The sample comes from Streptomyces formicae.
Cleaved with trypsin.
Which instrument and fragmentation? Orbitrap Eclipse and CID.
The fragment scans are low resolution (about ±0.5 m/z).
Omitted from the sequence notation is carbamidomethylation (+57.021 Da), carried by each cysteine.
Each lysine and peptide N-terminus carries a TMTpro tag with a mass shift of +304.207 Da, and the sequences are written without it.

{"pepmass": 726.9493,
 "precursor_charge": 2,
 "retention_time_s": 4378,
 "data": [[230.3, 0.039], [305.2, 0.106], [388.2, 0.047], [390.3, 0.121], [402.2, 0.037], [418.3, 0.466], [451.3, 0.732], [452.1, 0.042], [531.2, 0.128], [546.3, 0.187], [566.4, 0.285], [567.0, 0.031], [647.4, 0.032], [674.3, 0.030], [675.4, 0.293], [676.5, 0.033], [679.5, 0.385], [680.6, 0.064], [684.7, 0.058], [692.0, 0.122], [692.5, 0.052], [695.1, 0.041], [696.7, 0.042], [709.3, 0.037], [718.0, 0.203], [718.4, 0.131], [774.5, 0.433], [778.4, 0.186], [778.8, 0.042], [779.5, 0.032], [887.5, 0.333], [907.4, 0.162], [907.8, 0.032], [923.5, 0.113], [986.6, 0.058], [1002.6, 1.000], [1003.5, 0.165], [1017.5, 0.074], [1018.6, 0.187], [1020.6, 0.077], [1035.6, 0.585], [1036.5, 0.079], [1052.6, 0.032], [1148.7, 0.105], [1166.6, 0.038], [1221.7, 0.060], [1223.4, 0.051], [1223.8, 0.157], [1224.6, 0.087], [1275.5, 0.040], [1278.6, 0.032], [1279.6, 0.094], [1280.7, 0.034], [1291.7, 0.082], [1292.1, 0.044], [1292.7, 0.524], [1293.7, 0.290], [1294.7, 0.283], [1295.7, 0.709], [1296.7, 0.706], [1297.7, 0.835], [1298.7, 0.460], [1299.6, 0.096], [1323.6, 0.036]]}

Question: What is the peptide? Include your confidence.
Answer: IQEVLDK (99%)

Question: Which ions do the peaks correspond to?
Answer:
451.3 → y1+
566.4 → y2+
679.5 → y3+
778.4 → y4+
907.4 → y5+
1035.6 → y6+
418.3 → b1+
546.3 → b2+
675.4 → b3+
774.5 → b4+
887.5 → b5+
1002.6 → b6+
1017.5 → y6-H2O+
1018.6 → y6-NH3+
390.3 → a1+
647.4 → a3+
718.0 → precursor-H2O++
452.1 → y1+ isotope
676.5 → b3+ isotope
680.6 → y3+ isotope
1003.5 → b6+ isotope
1036.5 → y6+ isotope

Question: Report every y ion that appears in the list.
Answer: y1, y2, y3, y4, y5 and y6.